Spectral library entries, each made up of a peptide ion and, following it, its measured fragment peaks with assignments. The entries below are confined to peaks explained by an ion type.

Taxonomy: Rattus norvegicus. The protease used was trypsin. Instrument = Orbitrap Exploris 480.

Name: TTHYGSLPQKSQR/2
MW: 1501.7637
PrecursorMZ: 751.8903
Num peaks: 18
136.076 16 imm(Y)
175.119 21 y1
273.135 13 HY-CO internal
301.130 20 HY internal
340.162 52 b3
475.232 8 a4
503.224 9 b4
582.313 9 y10²⁺
629.269 9 b6-H2O
641.836 10 y11-H2O²⁺
650.841 57 y11²⁺
701.365 9 y12²⁺
742.351 8 b7-H2O
743.419 60 y6
856.502 17 y7
943.537 16 y8
1000.554 100 y9
1163.616 85 y10
How sure: 0.99